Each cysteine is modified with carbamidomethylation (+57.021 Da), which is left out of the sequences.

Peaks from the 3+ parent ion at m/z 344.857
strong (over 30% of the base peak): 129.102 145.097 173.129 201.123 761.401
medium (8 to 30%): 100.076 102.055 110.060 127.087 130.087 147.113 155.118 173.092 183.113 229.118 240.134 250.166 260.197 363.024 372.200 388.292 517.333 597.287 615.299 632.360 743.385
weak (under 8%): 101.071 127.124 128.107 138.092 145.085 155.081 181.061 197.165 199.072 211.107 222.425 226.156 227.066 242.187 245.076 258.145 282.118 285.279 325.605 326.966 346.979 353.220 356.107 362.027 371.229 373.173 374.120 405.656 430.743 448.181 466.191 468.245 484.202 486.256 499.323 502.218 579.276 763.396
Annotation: y1-18 129.102 | y6 761.401 | a2 145.097 | y5 632.360 | b2 173.092 | y1 147.113 | y4 517.333 | y2 260.197 | y1-17 130.087 | E immonium 102.055 | y4-18^2 250.166 | y6-18^2 372.200 | y3 388.292 | int DEKL 486.256 | int EKL 371.229 | y4-18 499.323 | int EDE 374.120 | int DEK 373.173 | b2-18 155.081 | y2-18 242.187 | y7^2 430.743 | int EDE-18 356.107 | int EKL-18 353.220
Best candidate: ATVEDEKLK (prob. 99%)
Mods: none; Chemical formula: C44H77N11O17; Monoisotopic mass: 1031.5499 Da; Cleavages seen: 7 of 8; Neutral mass: 1031.549 Da

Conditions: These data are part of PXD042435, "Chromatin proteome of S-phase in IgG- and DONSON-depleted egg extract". The sample material stems from Xenopus laevis. The proteins underwent trypsin digestion. Tandem mass spectra were obtained on Orbitrap Fusion Lumos.